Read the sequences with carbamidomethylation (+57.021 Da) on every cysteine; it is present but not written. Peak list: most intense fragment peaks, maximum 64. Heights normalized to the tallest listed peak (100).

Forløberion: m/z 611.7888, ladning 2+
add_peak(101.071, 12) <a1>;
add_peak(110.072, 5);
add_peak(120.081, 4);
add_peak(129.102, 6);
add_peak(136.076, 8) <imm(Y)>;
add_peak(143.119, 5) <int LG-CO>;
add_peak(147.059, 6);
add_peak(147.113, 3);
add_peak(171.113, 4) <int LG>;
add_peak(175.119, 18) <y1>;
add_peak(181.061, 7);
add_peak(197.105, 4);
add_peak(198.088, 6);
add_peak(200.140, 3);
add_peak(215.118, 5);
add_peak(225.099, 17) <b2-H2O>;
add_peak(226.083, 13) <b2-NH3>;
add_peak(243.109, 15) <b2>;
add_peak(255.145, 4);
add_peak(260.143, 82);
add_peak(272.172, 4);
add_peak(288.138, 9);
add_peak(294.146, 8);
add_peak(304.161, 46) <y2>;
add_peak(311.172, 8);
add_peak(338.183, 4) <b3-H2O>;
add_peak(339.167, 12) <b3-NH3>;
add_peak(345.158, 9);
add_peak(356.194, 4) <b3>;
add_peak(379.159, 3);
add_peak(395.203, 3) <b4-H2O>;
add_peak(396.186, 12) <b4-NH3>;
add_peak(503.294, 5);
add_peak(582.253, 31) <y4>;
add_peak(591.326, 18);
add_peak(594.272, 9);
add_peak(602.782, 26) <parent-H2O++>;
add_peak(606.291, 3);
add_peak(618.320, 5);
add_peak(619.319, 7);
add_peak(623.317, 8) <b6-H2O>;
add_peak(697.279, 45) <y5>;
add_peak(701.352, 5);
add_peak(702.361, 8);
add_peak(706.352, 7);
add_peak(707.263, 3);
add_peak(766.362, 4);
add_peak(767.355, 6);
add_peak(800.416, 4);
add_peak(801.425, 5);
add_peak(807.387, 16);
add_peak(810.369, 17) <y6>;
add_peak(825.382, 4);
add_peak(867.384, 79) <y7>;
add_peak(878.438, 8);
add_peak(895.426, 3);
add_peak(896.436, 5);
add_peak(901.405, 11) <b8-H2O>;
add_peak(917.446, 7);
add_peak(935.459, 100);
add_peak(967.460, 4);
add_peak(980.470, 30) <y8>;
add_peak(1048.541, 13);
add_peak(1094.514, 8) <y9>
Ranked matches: {"QNLGLDYDER": "99%"}
Mods: none
Matched intensity: 50%
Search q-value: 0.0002
Protein match: Prohibitin-1 (PHB1, P40961)
Location: 110-119
Taxon: Saccharomyces cerevisiae
Peptide ends: one end was not made by the enzyme

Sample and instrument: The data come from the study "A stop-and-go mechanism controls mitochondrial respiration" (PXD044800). Taxon: Saccharomyces cerevisiae. Mitochondria solubilised in digitonin for blue-native PAGE slices, or in Laemmli buffer for SDS-PAGE sections; in-gel tryptic digestion; nano-LC C18 reversed phase; Orbitrap Exploris 480, positive mode, data-dependent HCD MS/MS, label-free. Sample conditions: material: mitochondria. Protease used: trypsin. Analysis was carried out on Orbitrap Exploris 480.